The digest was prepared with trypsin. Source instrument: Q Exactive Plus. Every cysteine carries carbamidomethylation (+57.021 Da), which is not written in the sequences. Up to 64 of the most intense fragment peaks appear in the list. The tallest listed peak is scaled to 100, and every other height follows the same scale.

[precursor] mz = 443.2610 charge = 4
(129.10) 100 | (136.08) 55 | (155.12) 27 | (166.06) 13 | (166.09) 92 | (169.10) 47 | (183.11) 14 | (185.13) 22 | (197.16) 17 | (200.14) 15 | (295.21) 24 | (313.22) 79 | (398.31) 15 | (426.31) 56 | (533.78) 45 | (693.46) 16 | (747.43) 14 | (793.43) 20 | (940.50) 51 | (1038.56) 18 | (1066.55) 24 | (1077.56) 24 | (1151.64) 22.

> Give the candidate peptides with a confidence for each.
KAILPAVHFNRPFLF
Confidence: 0.99

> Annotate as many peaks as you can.
166.09 y1, 793.43 y6, 940.50 y7, 1077.56 y8, 200.14 b2, 313.22 b3, 426.31 b4, 693.46 b7, 183.11 b2-17, 295.21 b3-18, 398.31 a4, 169.10 PA internal, 185.13 AI internal

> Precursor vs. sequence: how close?
The computed m/z is 443.2608; the error is therefore +0.5 ppm.

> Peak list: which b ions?
b2, b3, b4 and b7.